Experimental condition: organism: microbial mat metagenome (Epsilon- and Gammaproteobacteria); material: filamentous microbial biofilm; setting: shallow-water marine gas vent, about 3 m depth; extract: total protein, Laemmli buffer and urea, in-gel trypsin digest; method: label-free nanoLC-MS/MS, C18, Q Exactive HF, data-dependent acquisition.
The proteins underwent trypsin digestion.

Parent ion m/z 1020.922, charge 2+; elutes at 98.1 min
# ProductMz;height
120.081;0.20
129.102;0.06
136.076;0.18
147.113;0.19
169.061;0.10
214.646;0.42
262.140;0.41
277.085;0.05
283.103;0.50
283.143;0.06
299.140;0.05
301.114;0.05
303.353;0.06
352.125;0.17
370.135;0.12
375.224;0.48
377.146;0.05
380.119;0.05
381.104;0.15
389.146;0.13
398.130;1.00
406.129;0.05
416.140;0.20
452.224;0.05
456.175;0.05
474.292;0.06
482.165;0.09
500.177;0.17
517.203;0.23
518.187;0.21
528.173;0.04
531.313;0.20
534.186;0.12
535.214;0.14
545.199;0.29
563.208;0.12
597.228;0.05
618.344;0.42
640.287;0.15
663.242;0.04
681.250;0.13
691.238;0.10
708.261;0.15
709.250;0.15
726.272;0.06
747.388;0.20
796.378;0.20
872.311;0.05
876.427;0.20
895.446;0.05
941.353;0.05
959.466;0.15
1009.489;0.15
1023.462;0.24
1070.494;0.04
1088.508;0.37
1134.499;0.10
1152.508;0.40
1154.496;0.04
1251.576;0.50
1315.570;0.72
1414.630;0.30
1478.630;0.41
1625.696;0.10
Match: EGNDFYYEM(ox)EESGVLDK [0.99]
Modified residues: oxidation on M9; Calculated monoisotopic mass: 2039.8306 Da; Cleavages seen: 14 of 16; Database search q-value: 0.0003; Neutral mass: 2039.829 Da; Stretches of unproven order: E1-N3
Fragment annotation: immonium F at 120.081 | y1-H2O at 129.102 | immonium Y at 136.076 | y1 at 147.113 | b2-H2O at 169.061 | y2 at 262.140 | internal EM(ox) at 277.085 | b3-H2O at 283.103 | b3 at 301.114 | y3 at 375.224 | internal NDF at 377.146 | b4-H2O at 398.130 | internal EM(ox)E at 406.129 | b4 at 416.140 | internal YYE at 456.175 | y4 at 474.292 | y5 at 531.313 | a5 at 535.214 | b5-H2O at 545.199 | b5 at 563.208 | y6 at 618.344 | b6-H2O at 708.261 | b6-NH3 at 709.250 | b6 at 726.272 | y7 at 747.388 | b7-NH3 at 872.311 | y8 at 876.427 | y9-CH4SO at 959.466 | y9 at 1023.462 | y10-CH4SO at 1088.508 | y10-H2O at 1134.499 | y10 at 1152.508 | y11-CH4SO at 1251.576 | y11 at 1315.570 | y12-CH4SO at 1414.630 | y12 at 1478.630 | y13 at 1625.696